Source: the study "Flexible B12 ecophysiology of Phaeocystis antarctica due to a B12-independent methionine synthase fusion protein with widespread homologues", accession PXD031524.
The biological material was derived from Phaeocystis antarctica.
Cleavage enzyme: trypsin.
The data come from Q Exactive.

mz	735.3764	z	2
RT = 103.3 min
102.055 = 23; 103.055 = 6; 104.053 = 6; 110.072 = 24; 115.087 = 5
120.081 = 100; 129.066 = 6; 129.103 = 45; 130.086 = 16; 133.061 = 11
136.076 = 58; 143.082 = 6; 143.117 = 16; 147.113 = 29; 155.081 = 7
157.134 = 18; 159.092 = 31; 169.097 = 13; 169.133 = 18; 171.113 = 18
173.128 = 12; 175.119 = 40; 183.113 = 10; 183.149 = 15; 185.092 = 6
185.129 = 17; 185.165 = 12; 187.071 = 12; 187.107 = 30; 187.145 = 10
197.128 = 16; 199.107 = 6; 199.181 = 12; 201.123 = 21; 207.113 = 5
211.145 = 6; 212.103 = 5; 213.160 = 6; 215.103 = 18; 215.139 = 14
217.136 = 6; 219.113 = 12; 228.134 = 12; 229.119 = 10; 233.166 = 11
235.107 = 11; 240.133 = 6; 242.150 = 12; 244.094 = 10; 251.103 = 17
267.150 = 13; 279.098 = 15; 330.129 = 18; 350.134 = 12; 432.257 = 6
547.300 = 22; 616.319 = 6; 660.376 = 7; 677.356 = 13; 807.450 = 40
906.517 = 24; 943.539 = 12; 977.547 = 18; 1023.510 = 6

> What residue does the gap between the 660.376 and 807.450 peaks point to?
The distance between the peaks is 147.074, which fits the residue mass of phenylalanine (F), 147.068.

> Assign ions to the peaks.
{"120.081": "F immonium", "136.076": "Y immonium", "807.450": "y7", "175.119": "y1", "187.107": "a2", "906.517": "y8", "547.300": "y5", "330.129": "b3", "215.103": "b2", "977.547": "y9", "350.134": "internal-DYA", "242.150": "internal-LGA", "660.376": "y6"}

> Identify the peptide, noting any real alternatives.
DVDYAVFLGAFPR
Estimated confidence: 99%

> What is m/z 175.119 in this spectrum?
At m/z 175.119 the ion is y1, which denotes the last residue (R), charge 1+.